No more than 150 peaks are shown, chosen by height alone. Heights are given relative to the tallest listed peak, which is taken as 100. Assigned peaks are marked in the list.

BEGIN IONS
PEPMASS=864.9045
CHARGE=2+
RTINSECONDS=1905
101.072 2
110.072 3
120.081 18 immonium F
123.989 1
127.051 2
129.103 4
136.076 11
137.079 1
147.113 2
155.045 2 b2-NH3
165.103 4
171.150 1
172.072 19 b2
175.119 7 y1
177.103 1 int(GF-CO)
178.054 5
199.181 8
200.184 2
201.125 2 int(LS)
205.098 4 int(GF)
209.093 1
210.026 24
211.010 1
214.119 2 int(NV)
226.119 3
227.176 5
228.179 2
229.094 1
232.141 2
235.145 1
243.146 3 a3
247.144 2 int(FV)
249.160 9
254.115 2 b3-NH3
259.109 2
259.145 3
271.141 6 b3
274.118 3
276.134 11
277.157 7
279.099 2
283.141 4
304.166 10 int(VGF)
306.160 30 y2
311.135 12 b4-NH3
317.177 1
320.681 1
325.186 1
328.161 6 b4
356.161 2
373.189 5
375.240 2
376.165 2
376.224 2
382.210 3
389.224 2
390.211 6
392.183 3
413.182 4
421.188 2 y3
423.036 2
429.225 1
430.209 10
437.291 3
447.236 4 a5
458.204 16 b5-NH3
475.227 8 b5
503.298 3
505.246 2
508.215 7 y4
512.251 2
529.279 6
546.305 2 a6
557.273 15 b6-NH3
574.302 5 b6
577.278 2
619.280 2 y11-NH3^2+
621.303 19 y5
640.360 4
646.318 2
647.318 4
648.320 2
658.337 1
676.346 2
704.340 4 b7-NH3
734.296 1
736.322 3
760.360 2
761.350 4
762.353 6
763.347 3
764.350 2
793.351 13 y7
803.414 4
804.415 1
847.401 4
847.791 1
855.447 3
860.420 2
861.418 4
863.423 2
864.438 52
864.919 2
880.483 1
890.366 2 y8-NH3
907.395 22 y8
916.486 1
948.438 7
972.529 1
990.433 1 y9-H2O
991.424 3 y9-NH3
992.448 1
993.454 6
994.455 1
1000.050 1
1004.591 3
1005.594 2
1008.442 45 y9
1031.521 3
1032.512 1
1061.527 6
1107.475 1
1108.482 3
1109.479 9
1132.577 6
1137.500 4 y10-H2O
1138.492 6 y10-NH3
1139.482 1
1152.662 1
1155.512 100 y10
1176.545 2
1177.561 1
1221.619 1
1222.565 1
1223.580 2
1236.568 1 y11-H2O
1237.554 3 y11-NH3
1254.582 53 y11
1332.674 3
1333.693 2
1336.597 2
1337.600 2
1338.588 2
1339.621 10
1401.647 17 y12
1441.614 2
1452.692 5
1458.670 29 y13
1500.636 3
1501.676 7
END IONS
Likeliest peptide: GNVGFVFTNGDLSDMR
Confidence: near certain, 98%
Other contenders: nothing close
Elemental formula: C74H113N21O25S | Precursor error: +0.4 ppm | Explained intensity: 56% | Backbone bonds with an ion: 13 of 15 | From protein: Ribosomal protein L10, putative (ACA1_271380, L8GPQ3) | Species: Acanthamoeba castellanii | Precursor neutral mass: 1727.794 Da

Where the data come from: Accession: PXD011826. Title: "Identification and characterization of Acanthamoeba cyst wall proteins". This sample is of Acanthamoeba castellanii str. Neff origin. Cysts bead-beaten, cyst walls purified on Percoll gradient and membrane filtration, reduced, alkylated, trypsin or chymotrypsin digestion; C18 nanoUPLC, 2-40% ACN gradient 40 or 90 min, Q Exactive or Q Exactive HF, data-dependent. The sample: strain: Neff; material: purified mature cyst walls. Digested with trypsin.